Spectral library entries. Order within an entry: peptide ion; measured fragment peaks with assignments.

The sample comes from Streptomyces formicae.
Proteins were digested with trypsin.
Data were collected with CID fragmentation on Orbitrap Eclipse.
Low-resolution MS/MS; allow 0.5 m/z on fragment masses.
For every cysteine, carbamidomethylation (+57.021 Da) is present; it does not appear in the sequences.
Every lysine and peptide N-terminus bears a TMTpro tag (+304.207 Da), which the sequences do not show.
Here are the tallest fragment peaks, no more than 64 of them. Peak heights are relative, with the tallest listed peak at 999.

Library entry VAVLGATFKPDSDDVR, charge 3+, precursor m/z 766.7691
274.23	242	y2
275.25	34	?
389.19	45	y3
404.34	64	b1
405.33	34	?
475.19	42	?
574.47	91	b3
591.32	201	y5
600.77	69	?
687.33	62	?
688.29	36	?
692.53	38	?
692.95	69	?
693.48	154	?
694.00	43	?
697.34	36	?
705.83	95	?
706.43	508	y6
707.01	120	?
731.24	54	?
732.24	67	?
740.60	43	?
743.03	43	?
748.52	198	b9++
748.94	139	?
749.34	68	?
754.32	34	?
758.29	36	?
803.42	130	y7
804.42	45	y7 isotope
806.86	34	?
815.49	39	b6
854.48	123	?
855.10	248	?
863.50	39	?
916.47	46	?
947.96	57	y15++
948.56	133	?
955.53	48	?
955.97	121	b13++
1004.50	46	?
1013.07	355	b14++
1013.57	999	?
1014.13	350	?
1034.10	36	?
1034.51	35	?
1035.62	52	?
1062.47	33	?
1063.06	89	b15++
1063.84	45	?
1069.55	123	?
1070.04	197	?
1070.59	144	?
1071.06	169	?
1071.62	400	?
1072.12	335	?
1072.63	200	?
1073.22	147	?
1073.67	46	?
1200.60	44	?
1338.63	35	?
1377.63	46	?
1378.77	43	?
1866.10	44	?
Confidence in the match: 99%

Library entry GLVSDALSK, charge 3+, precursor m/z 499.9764
203.07	10	?
287.64	21	?
317.18	59	?
326.20	70	y3++
326.69	13	?
331.27	14	?
352.69	76	?
353.08	19	?
361.77	18	?
379.68	10	?
388.71	47	b5++
389.33	15	?
417.24	30	?
423.80	33	?
424.22	404	b6++
424.69	87	?
425.15	25	?
425.75	46	?
426.28	77	?
438.73	31	?
439.19	119	?
450.26	22	?
451.29	504	y1
452.23	78	y1 isotope
475.26	25	b2
480.05	28	?
480.35	23	?
480.81	999	b7++
481.34	276	?
482.18	22	?
488.08	354	?
494.05	349	precursor-H2O+++
510.33	32	?
515.32	22	b8-H2O++
520.35	18	?
523.62	19	?
524.28	557	b8++
524.76	275	?
525.37	11	?
537.32	25	?
538.35	729	y2
539.32	114	y2 isotope
547.30	11	?
548.25	29	?
549.37	14	?
566.93	11	?
574.42	42	b3
575.27	10	b3 isotope
602.38	16	?
633.41	48	y3-H2O
634.38	15	y3-H2O isotope
648.38	13	?
651.40	65	y3
652.45	13	y3 isotope
661.40	18	b4
675.92	14	?
776.42	71	b5
777.34	18	b5 isotope
847.48	225	b6
848.53	59	b6 isotope
Confidence in the match: 99%